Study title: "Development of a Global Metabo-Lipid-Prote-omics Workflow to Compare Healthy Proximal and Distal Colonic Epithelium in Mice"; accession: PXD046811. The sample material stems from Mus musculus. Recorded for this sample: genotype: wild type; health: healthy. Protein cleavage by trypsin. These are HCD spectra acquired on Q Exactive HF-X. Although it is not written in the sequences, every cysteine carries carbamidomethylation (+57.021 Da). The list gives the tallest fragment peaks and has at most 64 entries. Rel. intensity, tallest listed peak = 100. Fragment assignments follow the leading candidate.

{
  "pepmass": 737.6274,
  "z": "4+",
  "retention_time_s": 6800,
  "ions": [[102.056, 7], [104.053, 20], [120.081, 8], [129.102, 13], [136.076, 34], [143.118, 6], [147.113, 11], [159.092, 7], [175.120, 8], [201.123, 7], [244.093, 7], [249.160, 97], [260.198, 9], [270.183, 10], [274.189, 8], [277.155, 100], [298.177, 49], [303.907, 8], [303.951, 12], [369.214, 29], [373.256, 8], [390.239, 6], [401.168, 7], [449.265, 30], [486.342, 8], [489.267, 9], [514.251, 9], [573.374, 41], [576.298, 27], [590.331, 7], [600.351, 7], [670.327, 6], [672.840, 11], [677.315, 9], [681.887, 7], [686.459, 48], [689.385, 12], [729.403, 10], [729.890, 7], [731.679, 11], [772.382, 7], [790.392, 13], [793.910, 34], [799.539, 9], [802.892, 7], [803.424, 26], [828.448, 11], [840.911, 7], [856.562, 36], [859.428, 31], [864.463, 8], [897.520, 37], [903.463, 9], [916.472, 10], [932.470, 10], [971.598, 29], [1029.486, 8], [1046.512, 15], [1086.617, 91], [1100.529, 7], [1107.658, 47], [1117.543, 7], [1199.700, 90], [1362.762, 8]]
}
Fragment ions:
ion	m/z
y1+	147.113
y2+	260.198
y4+	489.267
y5+	576.298
y6+	689.385
y7+	803.424
y8+	932.470
y9+	1046.512
y10+	1117.543
b13++	672.840
b15++	793.910
b16++	859.428
y1-H2O+	129.102
y9-NH3+	1029.486
y10-NH3+	1100.529
E immonium	102.056
M immonium	104.053
Rank 1: MSVGDKDKGVDVIIEMLANENLSNDLK - 0.90
Elemental formula: C124H211N33O45S2
Monoisotopic mass: 2946.4678 Da
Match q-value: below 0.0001
Organism: Mus musculus
Measured neutral mass: 2946.480 Da
Order taken from the database: M1-I13, I14-E15, N24-D25